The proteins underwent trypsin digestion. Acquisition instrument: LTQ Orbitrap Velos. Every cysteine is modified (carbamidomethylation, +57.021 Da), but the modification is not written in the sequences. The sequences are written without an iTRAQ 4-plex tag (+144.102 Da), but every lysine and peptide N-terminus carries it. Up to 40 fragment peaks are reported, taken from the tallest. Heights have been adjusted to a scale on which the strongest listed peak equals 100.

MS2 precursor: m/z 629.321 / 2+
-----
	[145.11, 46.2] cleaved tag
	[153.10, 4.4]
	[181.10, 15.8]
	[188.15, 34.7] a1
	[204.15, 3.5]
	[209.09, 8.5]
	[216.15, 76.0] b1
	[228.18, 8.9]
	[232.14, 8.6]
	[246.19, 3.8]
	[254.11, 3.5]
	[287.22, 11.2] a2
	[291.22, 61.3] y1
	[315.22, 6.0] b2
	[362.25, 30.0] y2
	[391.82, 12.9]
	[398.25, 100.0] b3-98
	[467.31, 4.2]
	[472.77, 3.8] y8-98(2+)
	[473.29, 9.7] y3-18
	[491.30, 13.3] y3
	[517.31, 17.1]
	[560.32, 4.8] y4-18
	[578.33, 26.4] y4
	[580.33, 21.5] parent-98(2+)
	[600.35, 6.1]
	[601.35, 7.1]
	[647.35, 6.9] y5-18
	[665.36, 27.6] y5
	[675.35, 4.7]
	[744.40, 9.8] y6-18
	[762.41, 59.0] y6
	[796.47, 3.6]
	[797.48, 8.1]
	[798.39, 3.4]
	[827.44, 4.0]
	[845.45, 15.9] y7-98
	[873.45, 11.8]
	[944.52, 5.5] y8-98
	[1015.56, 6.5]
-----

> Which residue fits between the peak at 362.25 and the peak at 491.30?
The gap equals 129.05 and corresponds to glutamate (E), which has a residue mass of 129.04.

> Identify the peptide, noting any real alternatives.
AVT(ph)PSSEAK (confidence 99%)

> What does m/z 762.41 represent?
The peak at m/z 762.41 is y6: the last 6 residues (PSSEAK), charge 1+.

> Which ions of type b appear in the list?
b1 and b2.